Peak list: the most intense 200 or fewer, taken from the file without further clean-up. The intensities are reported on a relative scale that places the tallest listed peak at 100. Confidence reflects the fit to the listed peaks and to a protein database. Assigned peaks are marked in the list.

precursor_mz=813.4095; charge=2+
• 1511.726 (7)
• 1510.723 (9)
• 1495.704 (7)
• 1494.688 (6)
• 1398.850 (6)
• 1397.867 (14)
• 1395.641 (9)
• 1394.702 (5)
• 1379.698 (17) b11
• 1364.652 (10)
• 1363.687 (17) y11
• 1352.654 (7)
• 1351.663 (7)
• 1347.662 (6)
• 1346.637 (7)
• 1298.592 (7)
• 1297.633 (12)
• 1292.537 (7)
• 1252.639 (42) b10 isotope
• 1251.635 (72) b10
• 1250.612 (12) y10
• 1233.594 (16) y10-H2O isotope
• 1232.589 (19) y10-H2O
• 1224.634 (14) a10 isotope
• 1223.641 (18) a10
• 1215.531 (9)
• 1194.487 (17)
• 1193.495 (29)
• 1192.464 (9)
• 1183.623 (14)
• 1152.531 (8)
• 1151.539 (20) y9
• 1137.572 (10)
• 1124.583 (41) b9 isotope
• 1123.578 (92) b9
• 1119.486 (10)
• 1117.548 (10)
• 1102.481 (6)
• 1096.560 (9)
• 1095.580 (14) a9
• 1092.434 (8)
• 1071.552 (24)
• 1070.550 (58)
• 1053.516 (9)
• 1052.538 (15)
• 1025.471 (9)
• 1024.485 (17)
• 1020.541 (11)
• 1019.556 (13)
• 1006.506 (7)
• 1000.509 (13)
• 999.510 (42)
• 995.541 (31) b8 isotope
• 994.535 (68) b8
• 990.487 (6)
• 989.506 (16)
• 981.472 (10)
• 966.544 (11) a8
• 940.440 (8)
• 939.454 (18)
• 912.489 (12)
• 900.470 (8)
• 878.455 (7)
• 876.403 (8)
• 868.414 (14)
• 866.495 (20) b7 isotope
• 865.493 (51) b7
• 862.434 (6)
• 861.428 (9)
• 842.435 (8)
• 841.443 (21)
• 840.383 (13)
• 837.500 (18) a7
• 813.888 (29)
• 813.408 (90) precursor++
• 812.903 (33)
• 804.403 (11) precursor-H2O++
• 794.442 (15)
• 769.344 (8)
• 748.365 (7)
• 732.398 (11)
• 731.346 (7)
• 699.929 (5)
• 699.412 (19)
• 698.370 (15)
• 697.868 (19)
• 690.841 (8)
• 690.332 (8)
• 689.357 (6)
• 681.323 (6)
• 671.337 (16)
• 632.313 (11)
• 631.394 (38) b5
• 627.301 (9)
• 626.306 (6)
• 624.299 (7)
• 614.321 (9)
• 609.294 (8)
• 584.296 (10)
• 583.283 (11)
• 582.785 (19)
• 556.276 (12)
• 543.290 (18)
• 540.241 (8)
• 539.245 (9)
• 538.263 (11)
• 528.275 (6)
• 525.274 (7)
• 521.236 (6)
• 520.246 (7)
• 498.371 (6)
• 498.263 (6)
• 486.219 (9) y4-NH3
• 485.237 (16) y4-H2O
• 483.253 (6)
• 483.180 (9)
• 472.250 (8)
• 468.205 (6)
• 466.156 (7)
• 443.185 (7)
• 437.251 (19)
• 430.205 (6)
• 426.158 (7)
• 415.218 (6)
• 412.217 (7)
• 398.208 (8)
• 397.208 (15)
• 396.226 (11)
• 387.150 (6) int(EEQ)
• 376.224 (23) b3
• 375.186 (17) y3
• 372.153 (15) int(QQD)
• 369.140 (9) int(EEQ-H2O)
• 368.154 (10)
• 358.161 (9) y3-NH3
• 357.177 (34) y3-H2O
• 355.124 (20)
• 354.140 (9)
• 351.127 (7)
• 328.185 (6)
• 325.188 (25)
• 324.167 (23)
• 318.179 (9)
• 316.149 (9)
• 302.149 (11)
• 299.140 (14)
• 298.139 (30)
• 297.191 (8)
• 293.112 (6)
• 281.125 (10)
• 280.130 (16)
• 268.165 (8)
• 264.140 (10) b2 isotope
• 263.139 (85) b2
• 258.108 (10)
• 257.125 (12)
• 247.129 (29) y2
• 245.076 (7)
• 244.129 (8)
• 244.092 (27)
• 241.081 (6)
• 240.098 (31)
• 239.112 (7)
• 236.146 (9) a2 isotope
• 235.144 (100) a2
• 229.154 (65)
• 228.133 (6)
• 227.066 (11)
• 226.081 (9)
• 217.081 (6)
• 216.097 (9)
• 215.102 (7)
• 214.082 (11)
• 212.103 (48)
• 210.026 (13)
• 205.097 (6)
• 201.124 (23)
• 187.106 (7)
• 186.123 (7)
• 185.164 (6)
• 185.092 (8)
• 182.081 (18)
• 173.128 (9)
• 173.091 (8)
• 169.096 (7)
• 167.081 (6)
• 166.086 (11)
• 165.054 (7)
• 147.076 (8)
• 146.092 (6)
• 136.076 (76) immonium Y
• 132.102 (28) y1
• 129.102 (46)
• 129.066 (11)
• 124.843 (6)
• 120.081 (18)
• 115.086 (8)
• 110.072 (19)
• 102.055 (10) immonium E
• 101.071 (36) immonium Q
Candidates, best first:
1. VYLVRYAEEQQDL - very strong
Formula: C73H112N18O24
Mass error: -3.2 ppm
Bonds covered: 10 of 12
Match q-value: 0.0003

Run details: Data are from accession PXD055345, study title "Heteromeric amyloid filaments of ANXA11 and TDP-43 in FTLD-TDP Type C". The analysed material came from Homo sapiens. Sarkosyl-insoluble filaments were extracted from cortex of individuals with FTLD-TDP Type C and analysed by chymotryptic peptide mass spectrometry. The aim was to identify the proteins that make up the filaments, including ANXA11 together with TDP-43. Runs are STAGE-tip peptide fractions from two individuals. Experimental condition: material: prefrontal cortex, sarkosyl-insoluble filament extract; clinical group: FTLD-TDP type C; extract: sarkosyl-insoluble, chymotrypsin digest; fraction: 3. Digested with chymotrypsin. The spectra come from Q Exactive Plus, and fragmentation was by HCD.